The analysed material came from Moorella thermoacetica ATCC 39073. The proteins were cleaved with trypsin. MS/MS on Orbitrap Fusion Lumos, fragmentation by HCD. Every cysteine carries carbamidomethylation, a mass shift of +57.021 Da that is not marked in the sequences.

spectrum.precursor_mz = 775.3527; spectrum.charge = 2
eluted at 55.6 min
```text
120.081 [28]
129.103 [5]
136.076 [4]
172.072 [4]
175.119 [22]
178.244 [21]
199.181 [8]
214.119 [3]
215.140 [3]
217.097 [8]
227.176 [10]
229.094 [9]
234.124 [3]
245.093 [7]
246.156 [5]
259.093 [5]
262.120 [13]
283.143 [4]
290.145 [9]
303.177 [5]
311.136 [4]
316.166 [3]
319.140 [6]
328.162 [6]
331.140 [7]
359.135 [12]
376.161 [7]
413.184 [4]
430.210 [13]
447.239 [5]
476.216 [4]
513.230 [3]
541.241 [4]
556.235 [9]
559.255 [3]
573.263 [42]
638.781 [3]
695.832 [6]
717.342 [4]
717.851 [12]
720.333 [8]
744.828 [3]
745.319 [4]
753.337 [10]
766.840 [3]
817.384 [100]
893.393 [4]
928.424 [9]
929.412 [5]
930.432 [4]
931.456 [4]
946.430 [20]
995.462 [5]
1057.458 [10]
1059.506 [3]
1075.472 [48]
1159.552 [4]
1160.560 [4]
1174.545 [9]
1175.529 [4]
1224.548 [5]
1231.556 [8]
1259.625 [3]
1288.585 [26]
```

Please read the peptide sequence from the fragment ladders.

The precursor has m/z 775.3527 and charge 2+, which gives a neutral mass of 1548.691 Da.

y series, C-terminal end first, starting from the mass of water plus a proton (19.018):
y1 175.119: +156.101 = R
y2 290.145: +115.026 = D
y 476.216: +186.071 = a gap that may be W, or A + D, or E + G (this step gives no order)
y 573.263: +97.047 = P
y 720.333: +147.070 = F
y 817.384: +97.051 = P
y 946.430: +129.046 = E
y 1075.472: +129.042 = E
y 1174.545: +99.073 = V
y 1231.556: +57.011 = G
y 1288.585: +57.029 = G
Going from the last y ion to the whole peptide (MH+): 261.11 = a gap that may be F + N (this step gives no order)

In the b series, reading runs from the N-terminus and begins at a proton (1.007):
b2 262.120: +261.113 = a gap that may be F + N (this step gives no order)
b3 319.140: +57.020 = G
b4 376.161: +57.021 = G

These singly charged ions give only part of the sequence: <261.113>GGVEEPFP<186.071>DR.

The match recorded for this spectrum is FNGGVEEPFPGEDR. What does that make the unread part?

261.113: FN, 261.111 by calculation
186.071: GE, 186.064 by calculation
Its calculated mass is 1548.684 Da, and the precursor gives 1548.691.

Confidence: 99%
Matched peaks: 175.12 [y1] | 290.15 [y2] | 476.22 [y4] | 573.26 [y5] | 720.33 [y6] | 817.38 [y7] | 946.43 [y8] | 1075.47 [y9] | 1174.55 [y10] | 1231.56 [y11] | 1288.59 [y12] | 262.12 [b2] | 319.14 [b3] | 376.16 [b4] | 556.24 [y5-NH3] | 928.42 [y8-H2O] | 929.41 [y8-NH3] | 245.09 [b2-NH3] | 359.14 [b4-NH3] | 1057.46 [b10-NH3] | 234.12 [a2] | 766.84 [precursor-NH3++] | 172.07 [int. NG] | 214.12 [int. GGV] | 229.09 [int. NGG] | 259.09 [int. EE] | 328.16 [int. NGGV] | 120.08 [imm(F)]